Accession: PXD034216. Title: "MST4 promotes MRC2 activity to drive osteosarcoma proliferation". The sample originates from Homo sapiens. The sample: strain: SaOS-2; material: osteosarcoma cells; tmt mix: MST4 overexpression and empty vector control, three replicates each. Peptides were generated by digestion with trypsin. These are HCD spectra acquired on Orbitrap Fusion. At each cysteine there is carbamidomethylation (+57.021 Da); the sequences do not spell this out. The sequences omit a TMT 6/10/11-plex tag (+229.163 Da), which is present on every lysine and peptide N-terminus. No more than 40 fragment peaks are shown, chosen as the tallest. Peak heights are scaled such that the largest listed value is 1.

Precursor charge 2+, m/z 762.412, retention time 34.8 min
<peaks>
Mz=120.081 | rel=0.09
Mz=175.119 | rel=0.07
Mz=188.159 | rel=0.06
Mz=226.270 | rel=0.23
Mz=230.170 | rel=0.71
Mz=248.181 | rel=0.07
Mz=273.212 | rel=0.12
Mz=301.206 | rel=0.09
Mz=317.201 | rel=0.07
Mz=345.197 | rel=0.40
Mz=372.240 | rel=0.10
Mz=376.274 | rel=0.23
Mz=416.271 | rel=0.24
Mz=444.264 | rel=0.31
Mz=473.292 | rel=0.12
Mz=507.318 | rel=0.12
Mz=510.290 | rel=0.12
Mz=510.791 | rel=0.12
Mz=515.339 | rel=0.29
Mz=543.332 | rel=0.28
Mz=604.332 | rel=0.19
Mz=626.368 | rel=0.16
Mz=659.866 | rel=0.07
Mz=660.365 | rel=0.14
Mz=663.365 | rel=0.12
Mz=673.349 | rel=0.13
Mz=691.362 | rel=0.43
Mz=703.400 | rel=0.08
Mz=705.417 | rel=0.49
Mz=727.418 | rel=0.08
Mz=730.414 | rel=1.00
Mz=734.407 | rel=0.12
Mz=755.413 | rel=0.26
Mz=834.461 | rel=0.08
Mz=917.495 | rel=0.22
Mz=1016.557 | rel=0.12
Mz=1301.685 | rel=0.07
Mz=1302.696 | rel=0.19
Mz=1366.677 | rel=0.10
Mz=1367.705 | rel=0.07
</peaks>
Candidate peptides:
  DVVM[Oxidation]EPTMK | 0.99
Modifications: oxidation on M4; Elemental formula: C60[13C]8H116N12[15N]2O20S2; Calculated monoisotopic mass: 1522.8141 Da; Share of listed intensity explained: 62%; Bonds covered: 7 of 8; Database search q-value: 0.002; From protein: RNA cytidine acetyltransferase (NAT10, Q9H0A0); Location: 923-931; Measured neutral mass: 1522.809 Da
Peak labels: 230.17 [intact tag]; 317.20 [a1]; 345.20 [b1]; 376.27 [y1]; 416.27 [a2]; 444.26 [b2]; 507.32 [y2]; 515.34 [a3]; 543.33 [b3]; 626.37 [b4-CH4SO]; 705.42 [y4]; 730.41 [p-CH4SO 2+]; 755.41 [b5-CH4SO]; 834.46 [y5]; 917.50 [y6-CH4SO]; 1016.56 [y7-CH4SO]